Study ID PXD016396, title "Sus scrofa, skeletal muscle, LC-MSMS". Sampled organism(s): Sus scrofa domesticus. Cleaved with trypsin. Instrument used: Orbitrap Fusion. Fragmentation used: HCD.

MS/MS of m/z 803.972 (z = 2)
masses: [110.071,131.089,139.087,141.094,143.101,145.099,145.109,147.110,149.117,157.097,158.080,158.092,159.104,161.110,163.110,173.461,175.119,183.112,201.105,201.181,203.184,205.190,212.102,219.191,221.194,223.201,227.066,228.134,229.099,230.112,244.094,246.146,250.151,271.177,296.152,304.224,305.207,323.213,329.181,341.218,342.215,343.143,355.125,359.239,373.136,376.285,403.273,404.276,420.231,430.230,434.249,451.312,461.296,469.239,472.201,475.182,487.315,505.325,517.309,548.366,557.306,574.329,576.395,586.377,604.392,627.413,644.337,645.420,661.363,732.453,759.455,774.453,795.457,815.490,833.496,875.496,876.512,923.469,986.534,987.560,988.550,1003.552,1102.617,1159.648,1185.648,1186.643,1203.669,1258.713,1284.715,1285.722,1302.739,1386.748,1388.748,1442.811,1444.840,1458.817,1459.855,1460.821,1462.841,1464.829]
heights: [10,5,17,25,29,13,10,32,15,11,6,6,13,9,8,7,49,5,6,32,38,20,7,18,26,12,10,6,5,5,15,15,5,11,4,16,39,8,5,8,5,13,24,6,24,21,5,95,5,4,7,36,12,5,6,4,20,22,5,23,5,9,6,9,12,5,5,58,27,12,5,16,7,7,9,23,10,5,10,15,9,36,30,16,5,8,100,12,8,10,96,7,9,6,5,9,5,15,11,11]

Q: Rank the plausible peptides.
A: (+304.21)-VTVQTISGTGALR (confidence 99%)

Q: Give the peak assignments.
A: 158.09 y1-NH3, 175.12 y1, 212.10 internal-QT-H2O, 228.13 internal-VQ, 230.11 internal-QT, 271.18 y2-NH3, 329.18 internal-TVQ, 342.22 y3-NH3, 359.24 y3, 376.29 a1, 404.28 b1, 430.23 internal-TVQT, 487.32 b2-H2O, 505.33 b2, 517.31 y5, 557.31 y6-NH3, 574.33 y6, 576.40 a3, 586.38 b3-H2O, 604.39 b3, 644.34 y7-NH3, 661.36 y7, 732.45 b4, 774.45 y8, 795.46 parent-NH3++, 815.49 b5-H2O, 833.50 b5, 875.50 y9, 986.53 y10-NH3, 1003.55 y10, 1102.62 y11, 1185.65 y12-H2O, 1186.64 y12-NH3, 1203.67 y12

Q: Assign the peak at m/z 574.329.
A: m/z 574.329 = y6; the last 6 residues (GTGALR), charge 1+.